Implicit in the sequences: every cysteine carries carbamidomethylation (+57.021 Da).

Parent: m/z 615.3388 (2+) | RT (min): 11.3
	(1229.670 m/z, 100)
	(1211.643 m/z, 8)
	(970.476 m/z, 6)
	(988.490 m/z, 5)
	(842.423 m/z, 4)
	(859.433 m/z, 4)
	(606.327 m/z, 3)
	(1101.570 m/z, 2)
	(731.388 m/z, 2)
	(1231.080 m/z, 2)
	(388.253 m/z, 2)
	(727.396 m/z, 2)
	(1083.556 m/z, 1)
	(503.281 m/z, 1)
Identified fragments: 1229.670 precursor, 970.476 b(8), 988.490 y(8), 842.423 b(7), 606.327 precursor-18(2+), 1101.570 y(9), 731.388 y(6), 388.253 y(3), 727.396 b(6), 1083.556 b(9), 503.281 y(4)
Match: KLQEDIDQIK (0.99)
Modifications: none; Calculated mass: 1228.6663 Da; Precursor mass error: -2.7 ppm; Matched intensity: 91%; Species: Akkermansia muciniphila; Precursor neutral mass: 1228.663 Da; Order not fixed by the main ion series: Q3-E4, D5-I6

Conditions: Sample: Akkermansia muciniphila ATCC BAA-835. Cleaved with trypsin. For these measurements the instrument was timsTOF Pro.